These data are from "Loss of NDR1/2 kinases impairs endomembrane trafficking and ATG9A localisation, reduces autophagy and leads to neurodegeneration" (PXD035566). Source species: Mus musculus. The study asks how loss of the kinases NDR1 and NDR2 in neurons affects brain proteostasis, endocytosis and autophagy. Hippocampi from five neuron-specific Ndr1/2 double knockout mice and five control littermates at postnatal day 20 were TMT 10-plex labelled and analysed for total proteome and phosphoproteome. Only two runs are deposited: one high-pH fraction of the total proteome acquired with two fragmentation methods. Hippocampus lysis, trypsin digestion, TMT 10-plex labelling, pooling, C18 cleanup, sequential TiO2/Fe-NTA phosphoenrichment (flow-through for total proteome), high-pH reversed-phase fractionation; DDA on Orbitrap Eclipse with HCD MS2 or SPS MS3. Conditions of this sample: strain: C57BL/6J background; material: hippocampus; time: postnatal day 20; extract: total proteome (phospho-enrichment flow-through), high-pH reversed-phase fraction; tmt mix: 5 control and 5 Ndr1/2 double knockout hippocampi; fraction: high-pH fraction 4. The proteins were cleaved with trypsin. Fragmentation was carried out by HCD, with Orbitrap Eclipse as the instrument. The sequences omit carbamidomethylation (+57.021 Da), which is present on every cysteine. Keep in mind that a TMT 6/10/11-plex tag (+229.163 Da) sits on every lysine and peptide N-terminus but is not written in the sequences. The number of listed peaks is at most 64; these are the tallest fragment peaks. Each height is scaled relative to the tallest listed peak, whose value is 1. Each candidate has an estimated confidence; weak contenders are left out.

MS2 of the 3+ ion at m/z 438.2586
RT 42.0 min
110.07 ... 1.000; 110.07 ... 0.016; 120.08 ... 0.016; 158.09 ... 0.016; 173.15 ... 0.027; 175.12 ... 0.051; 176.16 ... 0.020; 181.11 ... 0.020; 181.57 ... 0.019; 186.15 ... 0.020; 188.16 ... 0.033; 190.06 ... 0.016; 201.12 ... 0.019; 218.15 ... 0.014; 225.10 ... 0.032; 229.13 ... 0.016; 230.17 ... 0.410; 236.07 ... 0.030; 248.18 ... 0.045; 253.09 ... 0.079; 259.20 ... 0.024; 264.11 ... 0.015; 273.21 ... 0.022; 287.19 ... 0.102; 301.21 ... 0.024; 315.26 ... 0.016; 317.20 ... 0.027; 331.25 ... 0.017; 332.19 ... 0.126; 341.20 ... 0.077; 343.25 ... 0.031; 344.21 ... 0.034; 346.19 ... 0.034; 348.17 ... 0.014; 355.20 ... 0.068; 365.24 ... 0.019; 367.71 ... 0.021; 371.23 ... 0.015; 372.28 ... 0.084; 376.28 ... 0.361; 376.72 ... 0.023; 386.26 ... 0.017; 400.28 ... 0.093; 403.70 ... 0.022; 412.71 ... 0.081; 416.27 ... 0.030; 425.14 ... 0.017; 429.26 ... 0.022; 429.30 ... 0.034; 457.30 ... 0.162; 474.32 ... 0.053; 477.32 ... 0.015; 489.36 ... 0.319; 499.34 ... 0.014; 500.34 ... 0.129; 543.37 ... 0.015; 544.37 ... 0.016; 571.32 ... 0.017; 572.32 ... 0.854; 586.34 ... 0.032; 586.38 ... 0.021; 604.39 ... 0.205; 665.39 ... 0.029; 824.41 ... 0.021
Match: GLGDHDLK
Posterior probability: 0.99
Chemical formula: C52[13C]8H99N13[15N]2O17
Mass error: -1.0 ppm
Bond coverage: 7 of 7
Species: Mus musculus
Explained peaks: 376.28: y1; 489.36: y2; 604.39: y3; 371.23: y4++; 287.19: b1; 400.28: b2; 457.30: b3; 572.32: b4; 355.20: b5++; 824.41: b6; 412.71: b6++; 586.38: y3-H2O; 346.19: b5-H2O++; 403.70: b6-H2O++; 259.20: a1; 372.28: a2; 429.30: a3; 225.10: int(DH-CO); 253.09: int(DH); 425.14: int(GDHD); 110.07: imm(H); 230.17: intact tag